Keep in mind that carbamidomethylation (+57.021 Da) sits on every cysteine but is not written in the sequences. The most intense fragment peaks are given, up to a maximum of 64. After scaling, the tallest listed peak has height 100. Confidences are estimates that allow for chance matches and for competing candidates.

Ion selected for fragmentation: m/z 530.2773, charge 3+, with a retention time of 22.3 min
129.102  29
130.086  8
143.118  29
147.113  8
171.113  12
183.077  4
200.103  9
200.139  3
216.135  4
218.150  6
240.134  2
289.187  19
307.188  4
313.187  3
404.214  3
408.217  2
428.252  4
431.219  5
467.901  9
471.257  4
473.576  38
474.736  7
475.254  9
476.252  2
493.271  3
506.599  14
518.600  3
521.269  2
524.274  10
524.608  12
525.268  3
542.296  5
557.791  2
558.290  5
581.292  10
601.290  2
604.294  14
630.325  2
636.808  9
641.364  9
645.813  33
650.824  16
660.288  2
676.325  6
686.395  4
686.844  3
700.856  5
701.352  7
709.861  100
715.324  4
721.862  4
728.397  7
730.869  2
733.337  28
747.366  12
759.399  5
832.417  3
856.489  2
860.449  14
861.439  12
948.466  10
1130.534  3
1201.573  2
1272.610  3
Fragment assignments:
y1 +K	147.113
y2 +A	218.150
y3 +A	289.187
y4 +D	404.214
y5 +A	475.254
y6 +E	604.294
y7 +E	733.337
y8 +K	861.439
y8^2	431.219
y9 +S	948.466
y9^2	474.736
y10^2 +V	524.274
y11^2 +N	581.292
y12^2 +E	645.813
y13^2 +K	709.861
y13^3	473.576
y14^2 +V	759.399
y14^3	506.599
b2 +AV	171.113
b4 +KE	428.252
b5 +N	542.296
b6 +V	641.364
b7 +S	728.397
b8 +K	856.489
b9^2 +E	493.271
b10^2 +E	557.791
b12^2 +AD	650.824
b14^2 +AA	721.862
y1-H2O	129.102
y1-NH3	130.086
y2-H2O	200.139
y7-H2O	715.324
y12-H2O	1272.610
y12-H2O^2	636.808
y13-H2O^2	700.856
y13-NH3^2	701.352
b5-NH3	525.268
a2	143.118
prec-NH3^3	524.608
int(SK)	216.135
int(VKEN)	471.257
Assignment: AVKENVSKEEADAAK - 99%
Monoisotopic mass: 1587.8104 Da
Error: -0.2 ppm
Share of listed intensity explained: 84%
Cleavages seen: 14 of 14
Taxon: Dehalococcoides mccartyi
Measured neutral mass: 1587.810 Da
Order not fixed by the main ion series: none

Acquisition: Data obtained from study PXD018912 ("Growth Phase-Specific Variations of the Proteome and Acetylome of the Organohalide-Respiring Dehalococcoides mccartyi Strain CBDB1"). Organism(s): Dehalococcoides mccartyi CBDB1. Digest: trypsin.